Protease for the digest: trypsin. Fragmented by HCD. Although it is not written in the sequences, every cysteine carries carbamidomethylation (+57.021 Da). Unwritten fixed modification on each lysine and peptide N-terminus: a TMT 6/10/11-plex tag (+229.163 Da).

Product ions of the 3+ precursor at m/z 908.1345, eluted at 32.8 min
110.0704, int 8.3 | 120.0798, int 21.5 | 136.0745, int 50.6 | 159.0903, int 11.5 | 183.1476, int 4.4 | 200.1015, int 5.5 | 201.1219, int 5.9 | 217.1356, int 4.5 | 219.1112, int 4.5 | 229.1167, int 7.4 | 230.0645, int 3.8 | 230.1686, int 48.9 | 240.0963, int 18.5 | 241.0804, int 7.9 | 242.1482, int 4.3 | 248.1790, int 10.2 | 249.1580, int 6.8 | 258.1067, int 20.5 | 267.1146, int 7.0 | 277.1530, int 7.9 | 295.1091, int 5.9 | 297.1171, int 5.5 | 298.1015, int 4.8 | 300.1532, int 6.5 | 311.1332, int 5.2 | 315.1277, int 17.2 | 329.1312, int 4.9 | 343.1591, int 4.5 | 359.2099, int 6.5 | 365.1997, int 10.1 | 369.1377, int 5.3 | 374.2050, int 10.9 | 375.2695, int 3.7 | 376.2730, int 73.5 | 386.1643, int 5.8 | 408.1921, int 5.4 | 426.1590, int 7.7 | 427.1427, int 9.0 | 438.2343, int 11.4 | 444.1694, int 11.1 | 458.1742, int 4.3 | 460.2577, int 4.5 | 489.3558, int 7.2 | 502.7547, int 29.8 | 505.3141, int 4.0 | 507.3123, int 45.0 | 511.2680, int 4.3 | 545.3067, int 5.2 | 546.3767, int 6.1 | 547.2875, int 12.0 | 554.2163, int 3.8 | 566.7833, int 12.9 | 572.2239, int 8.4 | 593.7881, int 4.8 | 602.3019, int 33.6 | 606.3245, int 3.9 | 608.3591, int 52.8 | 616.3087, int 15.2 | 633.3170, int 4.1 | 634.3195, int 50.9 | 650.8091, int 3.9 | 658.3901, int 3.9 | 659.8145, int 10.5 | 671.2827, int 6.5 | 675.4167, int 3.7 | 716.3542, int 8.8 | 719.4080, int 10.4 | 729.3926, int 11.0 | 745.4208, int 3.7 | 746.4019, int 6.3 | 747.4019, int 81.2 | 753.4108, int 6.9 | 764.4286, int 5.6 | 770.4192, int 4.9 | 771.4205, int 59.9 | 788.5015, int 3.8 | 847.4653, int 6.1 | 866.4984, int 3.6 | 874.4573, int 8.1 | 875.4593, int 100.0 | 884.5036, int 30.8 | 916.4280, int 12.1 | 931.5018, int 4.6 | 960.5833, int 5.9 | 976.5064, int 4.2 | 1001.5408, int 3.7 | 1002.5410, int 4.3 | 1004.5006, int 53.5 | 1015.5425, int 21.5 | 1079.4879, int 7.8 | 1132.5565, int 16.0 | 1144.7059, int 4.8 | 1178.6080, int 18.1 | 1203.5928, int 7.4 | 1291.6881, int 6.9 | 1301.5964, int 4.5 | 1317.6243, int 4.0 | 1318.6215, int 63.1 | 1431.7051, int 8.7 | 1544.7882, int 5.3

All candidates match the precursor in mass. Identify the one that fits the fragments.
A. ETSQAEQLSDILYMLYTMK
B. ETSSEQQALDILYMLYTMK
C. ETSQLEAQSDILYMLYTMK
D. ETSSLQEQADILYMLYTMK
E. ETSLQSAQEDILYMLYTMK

The peptide is ETSSLQEQADILYMLYTMK (D).

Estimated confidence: confident, 99%
Assignments: 136.0745 [immonium Y]; 200.1015 [internal QA]; 201.1219 [internal SL]; 229.1167 [internal DI]; 230.1686 [intact tag]; 240.0963 [internal QE-H2O]; 242.1482 [internal LQ]; 249.1580 [internal LY-CO]; 258.1067 [internal QE]; 267.1146 [internal YM-CO]; 277.1530 [internal LY]; 295.1091 [internal YM]; 300.1532 [internal ADI]; 315.1277 [internal QAD]; 359.2099 [b1]; 376.2730 [y1]; 386.1643 [internal QEQ]; 408.1921 [internal LYM]; 444.1694 [internal EQAD]; 460.2577 [b2]; 507.3123 [y2]; 547.2875 [b3]; 606.3245 [a4]; 608.3591 [y3]; 616.3087 [b4-H2O]; 634.3195 [b4]; 719.4080 [a5]; 729.3926 [b5-H2O]; 747.4019 [b5]; 753.4108 [y4-H2O]; 771.4205 [y4]; 847.4653 [a6]; 866.4984 [y5-H2O]; 875.4593 [b6]; 884.5036 [y5]; 976.5064 [a7]; 1004.5006 [b7]; 1015.5425 [y6]; 1132.5565 [b8]; 1178.6080 [y7]; 1203.5928 [b9]; 1291.6881 [y8]; 1301.5964 [b10-NH3]; 1318.6215 [b10]; 1431.7051 [b11]; 1544.7882 [b12]